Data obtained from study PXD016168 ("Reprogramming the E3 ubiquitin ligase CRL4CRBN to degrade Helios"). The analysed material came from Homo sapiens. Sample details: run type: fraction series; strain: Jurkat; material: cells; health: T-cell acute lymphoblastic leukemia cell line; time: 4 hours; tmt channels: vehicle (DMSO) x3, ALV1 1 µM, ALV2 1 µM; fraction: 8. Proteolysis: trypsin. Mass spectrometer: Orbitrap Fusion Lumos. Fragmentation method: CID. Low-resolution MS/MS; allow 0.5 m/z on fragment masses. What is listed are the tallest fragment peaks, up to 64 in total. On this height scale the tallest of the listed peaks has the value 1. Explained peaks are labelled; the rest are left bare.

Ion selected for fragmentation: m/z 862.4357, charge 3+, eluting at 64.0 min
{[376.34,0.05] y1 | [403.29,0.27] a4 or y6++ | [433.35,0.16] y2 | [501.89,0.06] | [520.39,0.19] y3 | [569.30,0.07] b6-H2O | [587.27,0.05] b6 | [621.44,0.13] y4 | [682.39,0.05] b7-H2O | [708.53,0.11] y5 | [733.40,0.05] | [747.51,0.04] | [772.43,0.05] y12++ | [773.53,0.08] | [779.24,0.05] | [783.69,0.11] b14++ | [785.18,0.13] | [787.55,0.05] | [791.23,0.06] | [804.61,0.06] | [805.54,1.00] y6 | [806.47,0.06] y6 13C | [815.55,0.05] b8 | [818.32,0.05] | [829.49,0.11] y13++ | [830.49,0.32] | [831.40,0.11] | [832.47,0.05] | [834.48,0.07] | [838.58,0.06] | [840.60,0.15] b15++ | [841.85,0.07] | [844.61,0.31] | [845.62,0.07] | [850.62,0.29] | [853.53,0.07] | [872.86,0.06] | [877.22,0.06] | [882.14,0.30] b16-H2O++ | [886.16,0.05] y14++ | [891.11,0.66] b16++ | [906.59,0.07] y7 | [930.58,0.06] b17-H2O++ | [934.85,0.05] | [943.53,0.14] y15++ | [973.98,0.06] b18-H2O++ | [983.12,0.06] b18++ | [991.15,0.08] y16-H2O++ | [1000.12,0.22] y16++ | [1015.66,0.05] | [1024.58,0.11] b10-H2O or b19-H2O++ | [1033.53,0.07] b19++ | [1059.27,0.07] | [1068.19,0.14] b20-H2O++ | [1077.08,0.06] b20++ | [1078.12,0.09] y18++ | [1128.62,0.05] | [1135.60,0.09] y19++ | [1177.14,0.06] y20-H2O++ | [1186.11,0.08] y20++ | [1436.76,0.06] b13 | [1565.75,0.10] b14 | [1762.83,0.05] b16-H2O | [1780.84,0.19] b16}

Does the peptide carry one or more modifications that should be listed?
Yes. What should be reported: a TMT 6/10/11-plex tag on K22.

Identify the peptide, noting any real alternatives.
TLTDGVLDINHEQENTPSTSGK[+229.1629]
Confidence in the match: 0.99